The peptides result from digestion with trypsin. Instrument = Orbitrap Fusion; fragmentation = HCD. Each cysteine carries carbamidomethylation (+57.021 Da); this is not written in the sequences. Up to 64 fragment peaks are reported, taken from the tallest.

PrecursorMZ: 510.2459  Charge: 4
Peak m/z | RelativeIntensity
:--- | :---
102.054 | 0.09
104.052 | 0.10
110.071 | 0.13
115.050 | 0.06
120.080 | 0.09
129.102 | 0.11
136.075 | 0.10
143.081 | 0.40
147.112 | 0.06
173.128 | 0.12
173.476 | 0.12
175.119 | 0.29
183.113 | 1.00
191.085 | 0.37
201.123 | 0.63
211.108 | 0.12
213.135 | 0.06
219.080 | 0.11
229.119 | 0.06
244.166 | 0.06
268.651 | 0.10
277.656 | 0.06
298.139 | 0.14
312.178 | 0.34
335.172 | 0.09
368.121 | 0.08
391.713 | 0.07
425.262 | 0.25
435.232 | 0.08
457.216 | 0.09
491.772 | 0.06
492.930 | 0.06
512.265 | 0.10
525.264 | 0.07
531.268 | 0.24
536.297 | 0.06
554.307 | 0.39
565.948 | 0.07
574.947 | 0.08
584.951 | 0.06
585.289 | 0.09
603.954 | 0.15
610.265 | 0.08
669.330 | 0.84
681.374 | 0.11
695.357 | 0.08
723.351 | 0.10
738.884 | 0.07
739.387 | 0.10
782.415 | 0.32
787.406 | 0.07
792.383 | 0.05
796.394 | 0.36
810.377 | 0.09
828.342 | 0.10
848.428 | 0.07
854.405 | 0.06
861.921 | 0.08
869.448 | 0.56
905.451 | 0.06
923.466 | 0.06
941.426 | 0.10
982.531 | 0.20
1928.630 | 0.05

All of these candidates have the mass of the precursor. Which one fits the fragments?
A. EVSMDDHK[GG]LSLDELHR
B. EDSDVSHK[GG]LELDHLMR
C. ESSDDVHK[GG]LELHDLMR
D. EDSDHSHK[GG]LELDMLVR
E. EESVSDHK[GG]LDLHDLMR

A = EVSMDDHK[GG]LSLDELHR.

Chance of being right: 99%
Matched peaks: 102.054 (a_1), 104.052 (imm M), 110.071 (imm H), 175.119 (y_1), 191.085 (internal SM-CO), 201.123 (a_2), 211.108 (b_2-H2O), 213.135 (y_3 2+), 219.080 (internal SM), 229.119 (b_2), 268.651 (y_4-H2O 2+), 277.656 (y_4 2+), 298.139 (b_3-H2O), 312.178 (y_2), 335.172 (y_5 2+), 368.121 (internal DDH), 391.713 (y_6 2+), 425.262 (y_3), 435.232 (y_7 2+), 457.216 (b_11 3+), 491.772 (y_8 2+), 492.930 (y_11 3+), 531.268 (y_12 3+), 536.297 (y_4-H2O), 554.307 (y_4), 574.947 (y_13 3+), 603.954 (y_14 3+), 669.330 (y_5), 681.374 (y_10 2+), 738.884 (y_11 2+), 739.387 (y_11 2+ isotope), 782.415 (y_6), 796.394 (y_12 2+), 861.921 (y_13 2+), 869.448 (y_7), 982.531 (y_8)